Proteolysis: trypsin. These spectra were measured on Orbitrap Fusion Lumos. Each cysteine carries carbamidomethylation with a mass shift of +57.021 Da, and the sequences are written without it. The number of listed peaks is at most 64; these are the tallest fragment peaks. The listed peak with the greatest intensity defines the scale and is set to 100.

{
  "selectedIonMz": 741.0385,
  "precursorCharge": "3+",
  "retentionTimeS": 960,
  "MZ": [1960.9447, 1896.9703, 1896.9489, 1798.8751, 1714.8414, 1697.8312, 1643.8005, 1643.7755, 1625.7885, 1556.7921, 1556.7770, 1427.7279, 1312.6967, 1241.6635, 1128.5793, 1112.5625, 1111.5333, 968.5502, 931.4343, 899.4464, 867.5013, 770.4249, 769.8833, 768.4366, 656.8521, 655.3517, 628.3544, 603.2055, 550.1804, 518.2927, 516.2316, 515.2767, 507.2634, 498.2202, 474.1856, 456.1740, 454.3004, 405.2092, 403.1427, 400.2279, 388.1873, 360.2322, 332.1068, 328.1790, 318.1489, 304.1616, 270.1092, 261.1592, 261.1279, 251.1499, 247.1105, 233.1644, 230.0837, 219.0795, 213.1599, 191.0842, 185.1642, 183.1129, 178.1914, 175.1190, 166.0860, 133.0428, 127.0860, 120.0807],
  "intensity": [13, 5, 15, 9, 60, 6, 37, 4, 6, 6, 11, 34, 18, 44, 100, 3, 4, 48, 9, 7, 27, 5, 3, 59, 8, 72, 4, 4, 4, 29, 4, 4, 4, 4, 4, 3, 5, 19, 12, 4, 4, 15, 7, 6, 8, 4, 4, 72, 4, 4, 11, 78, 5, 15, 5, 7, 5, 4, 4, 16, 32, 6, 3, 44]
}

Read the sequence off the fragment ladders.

Precursor (3+) at m/z 741.0385: neutral mass 2220.094 Da.

In the y series, reading runs from the C-terminus and begins at water plus a proton (19.018):
y1 175.1190: +156.1012 = R
y2 304.1616: +129.0426 = E
y3 405.2092: +101.0476 = T
y4 518.2927: +113.0835 = L/I
y5 655.3517: +137.0590 = H
y6 768.4366: +113.0849 = L/I
y7 867.5013: +99.0647 = V
y8 968.5502: +101.0489 = T
y9 1128.5793: +160.0291 = C(+57.02)
y10 1241.6635: +113.0842 = L/I
y11 1312.6967: +71.0332 = A
y12 1427.7279: +115.0312 = D
y13 1556.7770: +129.0491 = E
y14 1643.8005: +87.0235 = S
y15 1714.8414: +71.0409 = A
y17 1960.9447: +246.1033 = a gap, perhaps M(+15.99) + V
Delta mass, final y ion to intact peptide (MH+): 260.16 = a gap, perhaps F + L/I

Stepping through the b ions from the N-terminus, beginning from a proton (1.007):
b2 261.1592: +260.1519 = a gap, perhaps F + L/I
b3 360.2322: +99.0730 = V
b4 507.2634: +147.0312 = M(+15.99)

So far the sequence reads [gap 260.1519]VM[Oxidation]ASEDALCTVLHLTER, with masses in place of the unread parts. Leu and Ile weigh the same, so both are written L.

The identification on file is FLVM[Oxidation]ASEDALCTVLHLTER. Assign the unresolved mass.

FL accounts for the 260.1519 gap (calc. 260.152).
Calculated mass 2220.092 Da; observed 2220.094 Da.

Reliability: high
Assignments: y1+ = 175.1190, y2+ = 304.1616, y3+ = 405.2092, y4+ = 518.2927, y5+ = 655.3517, y5++ = 328.1790, y6+ = 768.4366, y7+ = 867.5013, y8+ = 968.5502, y9+ = 1128.5793, y10+ = 1241.6635, y11+ = 1312.6967, y11++ = 656.8521, y12+ = 1427.7279, y13+ = 1556.7770, y14+ = 1643.8005, y15+ = 1714.8414, y16++ = 931.4343, y17+ = 1960.9447, b2+ = 261.1592, b3+ = 360.2322, b4+ = 507.2634, y13-H2O++ = 769.8833, y14-H2O+ = 1625.7885, y16-CH4SO++ = 899.4464, y17-CH4SO+ = 1896.9489, b16-H2O+ = 1798.8751, a2+ = 233.1644, int(LV-CO) = 185.1642, int(M[Oxidation]A-CO) = 191.0842, int(LV) = 213.1599, int(M[Oxidation]A) = 219.0795, int(VM[Oxidation]) = 247.1105, int(LH) = 251.1499, int(VM[Oxidation]A) = 318.1489, int(SED) = 332.1068, int(ASED) = 403.1427, Imm-F = 120.0807, Imm-C(cam) = 133.0428